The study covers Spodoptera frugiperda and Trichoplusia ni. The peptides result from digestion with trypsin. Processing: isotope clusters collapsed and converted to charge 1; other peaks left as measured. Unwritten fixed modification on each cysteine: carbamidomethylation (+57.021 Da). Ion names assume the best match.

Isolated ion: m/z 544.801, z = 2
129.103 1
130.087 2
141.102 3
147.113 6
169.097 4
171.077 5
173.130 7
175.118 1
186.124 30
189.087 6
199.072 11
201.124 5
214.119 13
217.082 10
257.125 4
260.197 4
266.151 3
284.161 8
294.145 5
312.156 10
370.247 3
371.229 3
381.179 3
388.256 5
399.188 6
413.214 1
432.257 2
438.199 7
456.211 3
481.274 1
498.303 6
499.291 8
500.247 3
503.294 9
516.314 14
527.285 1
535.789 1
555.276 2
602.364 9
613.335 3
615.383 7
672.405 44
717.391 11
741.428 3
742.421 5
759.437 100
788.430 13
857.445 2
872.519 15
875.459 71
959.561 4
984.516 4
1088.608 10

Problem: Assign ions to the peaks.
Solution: 147.11 (y1 +K); 260.20 (y2 +L); 388.26 (y3 +Q); 516.31 (y4 +Q); 615.38 (y5 +V); 672.41 (y6 +G); 759.44 (y7 +S); 872.52 (y8 +I); 959.56 (y9 +S); 217.08 (b2 +ES); 129.10 (y1-H2O); 130.09 (y1-NH3); 370.25 (y3-H2O); 371.23 (y3-NH3); 498.30 (y4-H2O); 499.29 (y4-NH3); 741.43 (y7-H2O); 199.07 (b2-H2O); 312.16 (b3-H2O); 399.19 (b4-H2O); 456.21 (b5-H2O); 555.28 (b6-H2O); 189.09 (a2); 173.13 (int(SI-CO)); 201.12 (int(SI)); 257.13 (int(QQ)); 413.21 (int(GVQQ))

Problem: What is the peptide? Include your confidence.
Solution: ESISGVQQLK
Confidence in the match: near certain

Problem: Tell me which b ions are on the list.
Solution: b2.

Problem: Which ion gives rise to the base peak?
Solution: m/z 759.437 is y7: the last 7 residues (SGVQQLK), charge 1+.